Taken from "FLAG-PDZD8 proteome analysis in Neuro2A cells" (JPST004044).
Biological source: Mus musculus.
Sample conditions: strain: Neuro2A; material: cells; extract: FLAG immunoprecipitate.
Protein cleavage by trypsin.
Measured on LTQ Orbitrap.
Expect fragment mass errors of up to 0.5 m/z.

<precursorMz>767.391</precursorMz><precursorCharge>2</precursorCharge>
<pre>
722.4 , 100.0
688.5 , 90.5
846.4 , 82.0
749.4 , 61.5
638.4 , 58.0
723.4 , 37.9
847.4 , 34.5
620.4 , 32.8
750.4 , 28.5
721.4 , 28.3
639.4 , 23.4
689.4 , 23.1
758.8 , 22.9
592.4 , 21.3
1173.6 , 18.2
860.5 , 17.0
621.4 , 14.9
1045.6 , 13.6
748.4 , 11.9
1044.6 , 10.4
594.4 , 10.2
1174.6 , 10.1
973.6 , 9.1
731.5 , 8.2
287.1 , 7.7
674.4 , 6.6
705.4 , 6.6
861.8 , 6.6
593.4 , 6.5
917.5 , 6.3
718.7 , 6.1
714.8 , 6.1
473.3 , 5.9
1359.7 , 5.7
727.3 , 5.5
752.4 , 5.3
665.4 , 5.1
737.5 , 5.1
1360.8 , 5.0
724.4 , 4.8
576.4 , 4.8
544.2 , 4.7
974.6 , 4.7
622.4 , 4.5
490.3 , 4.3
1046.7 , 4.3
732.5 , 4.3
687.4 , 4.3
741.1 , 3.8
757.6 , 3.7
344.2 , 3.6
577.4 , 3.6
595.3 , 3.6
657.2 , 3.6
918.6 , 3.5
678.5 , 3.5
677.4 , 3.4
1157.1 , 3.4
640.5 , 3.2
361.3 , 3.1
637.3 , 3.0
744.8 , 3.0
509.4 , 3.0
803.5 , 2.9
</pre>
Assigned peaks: {"y_6": 688.5, "y_7 +D": 803.5, "y_8 +G": 860.5, "y_9 +L": 973.6, "y_10 +A": 1044.6, "y_12++ +RE": 665.4, "b_3 +(+57.02)-FRE": 490.3, "b_5 +AL": 674.4, "b_6 +G": 731.5, "b_7 +D": 846.4, "b_8 +A": 917.5, "b_9 +Q": 1045.6, "b_12 +QSV": 1359.7, "b_3-NH3": 473.3, "y_11 or b_10": 1173.6, "precursor-H2O++": 758.8, "y_6 13C": 689.4, "b_6 13C": 732.5, "b_7 13C": 847.4, "b_8 13C": 918.6, "y_9 13C": 974.6, "b_9 13C": 1046.7, "b_12 13C": 1360.8}
Best candidate: (+57.02)-FREALGDAQQSVR 0.75; else FRE(+57.02)ALGDAQQSVR 0.10
The peaks do not settle the modification site.